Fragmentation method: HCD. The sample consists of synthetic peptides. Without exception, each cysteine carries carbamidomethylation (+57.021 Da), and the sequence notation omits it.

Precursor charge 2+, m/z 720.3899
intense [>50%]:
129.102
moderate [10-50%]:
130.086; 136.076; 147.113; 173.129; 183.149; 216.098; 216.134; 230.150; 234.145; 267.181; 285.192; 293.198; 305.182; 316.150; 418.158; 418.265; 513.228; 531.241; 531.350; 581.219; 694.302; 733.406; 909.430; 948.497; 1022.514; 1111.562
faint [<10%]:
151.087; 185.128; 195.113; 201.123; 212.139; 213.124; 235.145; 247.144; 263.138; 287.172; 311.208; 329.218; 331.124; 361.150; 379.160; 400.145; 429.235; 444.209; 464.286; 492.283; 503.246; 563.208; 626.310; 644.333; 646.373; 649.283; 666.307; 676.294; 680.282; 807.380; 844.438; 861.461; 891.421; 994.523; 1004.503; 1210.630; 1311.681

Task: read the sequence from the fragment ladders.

Precursor m/z = 720.3899, charge = 2+, neutral mass = 1438.765 Da.

y ladder from the C-terminus, baseline water + proton = 19.018:
y1 147.113: +128.095 = K
y2 234.145: +87.032 = S
y3 305.182: +71.037 = A
y4 418.265: +113.083 = L/I
y5 531.350: +113.085 = L/I
y6 646.373: +115.023 = D
y7 733.406: +87.033 = S
y8 861.461: +128.055 = Q
y9 948.497: +87.036 = S
y10 1111.562: +163.065 = Y
y11 1210.630: +99.068 = V
y12 1311.681: +101.051 = T
From the last y ion to the whole peptide (MH+): 128.09 = K

Starting from a proton (1.007), the b series reads from the N-terminus:
b2 230.150: +229.143 = tentatively K + T, order unknown
b3 329.218: +99.068 = V
b4 492.283: +163.065 = Y
b 909.430: +417.147 = a gap, left open
b 1022.514: +113.084 = L/I

Answer: the peptide is KTVYSQSDLIASK, with calculated mass 1438.767 Da. The ladders do not distinguish L from I.

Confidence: very strong, 99%
Matched peaks: 147.113 [y1]; 234.145 [y2]; 305.182 [y3]; 418.265 [y4]; 531.350 [y5]; 646.373 [y6]; 733.406 [y7]; 861.461 [y8]; 948.497 [y9]; 1111.562 [y10]; 1210.630 [y11]; 1311.681 [y12]; 230.150 [b2]; 329.218 [b3]; 492.283 [b4]; 909.430 [b8]; 1022.514 [b9]; 129.102 [y1-H2O]; 130.086 [y1-NH3]; 216.134 [y2-H2O]; 287.172 [y3-H2O]; 844.438 [y8-NH3]; 212.139 [b2-H2O]; 213.124 [b2-NH3]; 311.208 [b3-H2O]; 891.421 [b8-H2O]; 1004.503 [b9-H2O]; 503.246 [b9-NH3 2+]; 464.286 [a4]; 994.523 [a9]; 173.129 [internal-TV-CO]; 185.128 [internal-IA]; 201.123 [internal-TV]; 216.098 [internal-SQ]; 235.145 [internal-VY-CO]; 263.138 [internal-VY]; 316.150 [internal-SDL]; 331.124 [internal-QSD]; 361.150 [internal-YSQ-H2O]; 379.160 [internal-YSQ]; 418.158 [internal-SQSD]; 429.235 [internal-SDLI]; 444.209 [internal-QSDL]; 136.076 [imm Y]